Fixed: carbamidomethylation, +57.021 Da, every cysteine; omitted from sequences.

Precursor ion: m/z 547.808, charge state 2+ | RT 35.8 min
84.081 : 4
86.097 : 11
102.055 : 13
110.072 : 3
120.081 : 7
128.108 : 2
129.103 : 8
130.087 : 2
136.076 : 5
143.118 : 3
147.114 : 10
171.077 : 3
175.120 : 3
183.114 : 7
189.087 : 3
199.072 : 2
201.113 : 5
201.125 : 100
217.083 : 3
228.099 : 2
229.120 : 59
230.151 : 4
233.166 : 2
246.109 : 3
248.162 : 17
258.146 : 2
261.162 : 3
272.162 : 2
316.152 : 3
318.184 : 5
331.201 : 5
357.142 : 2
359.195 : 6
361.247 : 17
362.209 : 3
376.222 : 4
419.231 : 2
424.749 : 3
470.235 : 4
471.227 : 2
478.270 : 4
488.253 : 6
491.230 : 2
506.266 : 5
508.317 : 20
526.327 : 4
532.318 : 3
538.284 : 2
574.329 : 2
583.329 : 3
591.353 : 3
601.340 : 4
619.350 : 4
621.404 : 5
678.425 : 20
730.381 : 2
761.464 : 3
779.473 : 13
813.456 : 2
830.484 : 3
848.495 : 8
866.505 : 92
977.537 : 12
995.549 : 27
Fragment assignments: y1 +K (147.114); y2 +T (248.162); y3 +L (361.247); y4 +F (508.317); y5 +L (621.404); y6 +G (678.425); y7 +T (779.473); y8 +S (866.505); y9 +E (995.549); b2 +VE (229.120); b3 +S (316.152); y1-H2O (129.103); y1-NH3 (130.087); y2-H2O (230.151); y6-NH3(2+) (331.201); y7-H2O (761.464); y8-H2O (848.495); y8-H2O(2+) (424.749); y9-H2O (977.537); a2 (201.125); int(ST-H2O) (171.077); int(ST) (189.087); int(ES-H2O) (199.072); int(ES) (217.083); int(STG-H2O) (228.099); int(LF-CO) (233.166); int(STG) (246.109); int(LF) (261.162); int(TGL) (272.162); int(GLF) (318.184); int(STGL) (359.195); int(FLT) (362.209); int(TGLF) (419.231); immonium K-NH3 (84.081); immonium L/I (86.097); immonium E (102.055); immonium F (120.081)
Proposed sequence: VESTGLFLTK, almost certain
Chemical formula: C50H83N11O16 | Theoretical neutral mass: 1093.6019 Da | Bond coverage: 9 of 9 | Order taken from the database: none

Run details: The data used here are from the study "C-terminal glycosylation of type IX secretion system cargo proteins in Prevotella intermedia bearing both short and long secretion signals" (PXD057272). Sample organism: Prevotella intermedia ATCC 25611 = DSM 20706. Recorded for this sample: strain: ATCC 25611; medium: brain-heart infusion and tryptic soy broth with hemin, vitamin K and cysteine; time: 24 h growth. Proteolysis was carried out with trypsin. The instrument used was Orbitrap Fusion Lumos.